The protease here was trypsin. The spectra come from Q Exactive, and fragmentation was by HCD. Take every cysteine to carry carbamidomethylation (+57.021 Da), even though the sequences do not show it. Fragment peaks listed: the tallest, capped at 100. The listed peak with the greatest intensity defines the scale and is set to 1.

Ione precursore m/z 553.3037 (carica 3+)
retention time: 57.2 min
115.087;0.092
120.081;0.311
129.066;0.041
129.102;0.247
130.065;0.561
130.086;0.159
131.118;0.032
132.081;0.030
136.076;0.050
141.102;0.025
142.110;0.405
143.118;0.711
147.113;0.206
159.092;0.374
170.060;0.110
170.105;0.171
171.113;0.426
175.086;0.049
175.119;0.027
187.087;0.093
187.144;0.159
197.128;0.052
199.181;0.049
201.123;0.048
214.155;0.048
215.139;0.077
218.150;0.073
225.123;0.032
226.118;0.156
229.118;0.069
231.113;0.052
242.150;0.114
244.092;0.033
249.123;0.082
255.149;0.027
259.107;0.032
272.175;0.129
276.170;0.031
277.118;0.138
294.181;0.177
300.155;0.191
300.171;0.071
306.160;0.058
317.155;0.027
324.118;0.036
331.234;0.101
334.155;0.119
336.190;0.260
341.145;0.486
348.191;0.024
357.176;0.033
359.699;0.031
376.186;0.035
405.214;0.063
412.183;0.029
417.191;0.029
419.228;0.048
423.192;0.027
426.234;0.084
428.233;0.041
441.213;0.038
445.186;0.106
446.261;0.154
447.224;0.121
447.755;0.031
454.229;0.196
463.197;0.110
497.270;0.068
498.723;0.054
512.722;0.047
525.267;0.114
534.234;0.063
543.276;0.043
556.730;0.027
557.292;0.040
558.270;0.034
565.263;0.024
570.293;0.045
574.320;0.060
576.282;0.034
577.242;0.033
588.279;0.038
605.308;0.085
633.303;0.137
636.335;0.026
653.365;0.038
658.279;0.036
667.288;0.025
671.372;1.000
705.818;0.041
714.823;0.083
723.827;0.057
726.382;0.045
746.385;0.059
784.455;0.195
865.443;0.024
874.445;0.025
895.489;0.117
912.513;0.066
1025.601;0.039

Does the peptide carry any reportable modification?
None.

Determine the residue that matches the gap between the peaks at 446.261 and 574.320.
The distance between the peaks is 128.059, which fits the residue mass of glutamine (Q), 128.059.

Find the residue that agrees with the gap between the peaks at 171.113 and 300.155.
The step is 129.042; glutamate (E) has residue mass 129.043 and matches it.

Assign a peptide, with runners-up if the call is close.
AVEFWIQLPQDLAK (high, 99%)

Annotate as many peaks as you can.
120.08 = immonium F; 129.10 = y1-H2O; 130.09 = y1-NH3; 143.12 = a2; 147.11 = y1; 159.09 = immonium W; 171.11 = b2; 201.12 = y2-NH3; 214.16 = IQ-CO internal; 218.15 = y2; 226.12 = PQ internal; 229.12 = VE internal; 242.15 = IQ internal; 244.09 = QD internal; 249.12 = EF-CO internal; 259.11 = EF-H2O internal; 272.18 = WI-CO internal; 277.12 = EF internal; 300.16 = b3; 300.17 = WI internal; 306.16 = FW-CO internal; 331.23 = y3; 334.16 = FW internal; 336.19 = y6^2; 341.15 = PQD internal; 357.18 = QDL internal; 376.19 = VEF internal; 419.23 = a4; 445.19 = EFW-H2O internal; 446.26 = y4; 447.22 = b4; 447.76 = y8-H2O^2; 454.23 = LPQD internal; 463.20 = EFW internal; 525.27 = PQDLA internal; 557.29 = y5-NH3; 574.32 = y5; 576.28 = EFWI internal; 605.31 = a5; 633.30 = b5; 653.37 = y6-H2O; 671.37 = y6; 746.39 = b6; 784.46 = y7; 874.45 = b7; 895.49 = y8-NH3; 912.51 = y8; 1025.60 = y9

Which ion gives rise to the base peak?
That's y6 at m/z 671.372, in other words the last 6 residues (PQDLAK), charge 1+.

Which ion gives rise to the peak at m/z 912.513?
The peak at m/z 912.513 is y8: the last 8 residues (QLPQDLAK), charge 1+.